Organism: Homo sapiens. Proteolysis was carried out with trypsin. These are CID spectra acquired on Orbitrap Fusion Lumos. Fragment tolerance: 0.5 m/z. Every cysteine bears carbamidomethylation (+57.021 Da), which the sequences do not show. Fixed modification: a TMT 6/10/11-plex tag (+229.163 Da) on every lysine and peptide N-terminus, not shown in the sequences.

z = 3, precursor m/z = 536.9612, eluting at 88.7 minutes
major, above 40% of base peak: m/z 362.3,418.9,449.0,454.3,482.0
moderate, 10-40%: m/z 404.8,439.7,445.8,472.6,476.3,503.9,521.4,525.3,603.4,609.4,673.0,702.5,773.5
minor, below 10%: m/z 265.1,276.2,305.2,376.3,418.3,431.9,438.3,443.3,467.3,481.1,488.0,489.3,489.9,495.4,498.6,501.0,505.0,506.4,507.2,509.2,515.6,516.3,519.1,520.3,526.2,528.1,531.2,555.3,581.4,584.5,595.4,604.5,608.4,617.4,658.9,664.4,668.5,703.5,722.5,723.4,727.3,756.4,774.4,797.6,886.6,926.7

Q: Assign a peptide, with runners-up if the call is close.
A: LEHNLAVSNHVF
ID confidence: almost certain

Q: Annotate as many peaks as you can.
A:
b11+++ 482.0
b10+++ 449.0
b5++ 418.9
b4++ 362.3
b6++ or b2-H2O 454.3
b10++ 673.0
y7 773.5
y6 702.5
b7++ 503.9
y5 603.4
b3 609.4
y8 886.6
b11++ 722.5
y4 516.3
y7 M+1 774.4
y9++ 501.0
y6 M+1 703.5
y2 265.1